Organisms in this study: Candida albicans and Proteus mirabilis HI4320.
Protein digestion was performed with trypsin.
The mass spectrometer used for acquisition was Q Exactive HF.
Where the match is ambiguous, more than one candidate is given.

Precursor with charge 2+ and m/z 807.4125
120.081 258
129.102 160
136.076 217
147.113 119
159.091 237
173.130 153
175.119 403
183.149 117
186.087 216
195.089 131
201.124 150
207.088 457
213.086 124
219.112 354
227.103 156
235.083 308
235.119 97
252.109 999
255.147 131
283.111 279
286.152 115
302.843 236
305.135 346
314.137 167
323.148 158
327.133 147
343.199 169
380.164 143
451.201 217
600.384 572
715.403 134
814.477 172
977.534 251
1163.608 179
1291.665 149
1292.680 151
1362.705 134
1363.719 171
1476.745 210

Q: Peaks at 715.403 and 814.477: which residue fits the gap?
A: Peak-to-peak difference 99.074; matches valine (V), residue mass 99.068.

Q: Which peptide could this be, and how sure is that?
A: HNAGAWYVDLLAQR
Assignment confidence: very high

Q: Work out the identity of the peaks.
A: 175.119 (y1), 600.384 (y5), 715.403 (y6), 814.477 (y7), 977.534 (y8), 1163.608 (y9), 1291.665 (y11), 1362.705 (y12), 1476.745 (y13), 252.109 (b2), 323.148 (b3), 380.164 (b4), 451.201 (b5), 286.152 (y2-17), 235.083 (b2-17), 305.135 (b3-18), 186.087 (int NA), 136.076 (imm Y), 159.091 (imm W), 1292.680 (y11+i), 1363.719 (y12+i)

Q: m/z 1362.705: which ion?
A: The peak at m/z 1362.705 is y12: the last 12 residues (AGAWYVDLLAQR), charge 1+.

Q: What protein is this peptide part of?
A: Peptidyl-tRNA hydrolase (pth, B4EVR1, Proteus mirabilis), residues 22 to 35.